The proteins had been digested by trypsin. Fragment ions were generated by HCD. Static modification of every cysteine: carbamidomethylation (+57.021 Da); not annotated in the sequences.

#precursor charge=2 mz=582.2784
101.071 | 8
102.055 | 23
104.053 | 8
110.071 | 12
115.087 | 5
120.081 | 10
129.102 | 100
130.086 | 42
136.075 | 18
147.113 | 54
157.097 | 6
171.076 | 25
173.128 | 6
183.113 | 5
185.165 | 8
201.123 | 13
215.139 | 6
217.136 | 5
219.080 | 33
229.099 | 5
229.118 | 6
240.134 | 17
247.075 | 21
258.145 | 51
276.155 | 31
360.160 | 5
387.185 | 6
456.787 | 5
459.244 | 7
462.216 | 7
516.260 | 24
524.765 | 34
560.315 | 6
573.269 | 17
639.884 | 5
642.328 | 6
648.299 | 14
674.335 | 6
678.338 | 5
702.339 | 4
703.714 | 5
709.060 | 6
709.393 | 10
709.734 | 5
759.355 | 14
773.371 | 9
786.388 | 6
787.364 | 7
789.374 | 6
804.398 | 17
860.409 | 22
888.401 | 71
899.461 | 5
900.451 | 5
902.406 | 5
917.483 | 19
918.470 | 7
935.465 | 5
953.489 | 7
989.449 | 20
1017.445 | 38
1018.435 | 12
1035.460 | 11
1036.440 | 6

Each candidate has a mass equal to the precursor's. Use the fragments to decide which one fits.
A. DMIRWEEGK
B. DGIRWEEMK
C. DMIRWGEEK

Candidate C. For the b and y ions, the match counts are 12 for A, 3 for B and 15 for C.

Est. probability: 99%
Labelled peaks: y1 at 147.113 | y2 at 276.155 | y4 at 462.216 | y5 at 648.299 | y6 at 804.398 | y7 at 917.483 | y7^2 at 459.244 | y8^2 at 524.765 | b2 at 247.075 | b3 at 360.160 | b4 at 516.260 | b5 at 702.339 | b6 at 759.355 | b7 at 888.401 | b8 at 1017.445 | y1-H2O at 129.102 | y1-NH3 at 130.086 | y2-H2O at 258.145 | y3-H2O at 387.185 | y6-H2O at 786.388 | y7-NH3 at 900.451 | a2 at 219.080 | a7 at 860.409 | a8 at 989.449 | precursor-H2O^2 at 573.269 | immonium E at 102.055 | immonium M at 104.053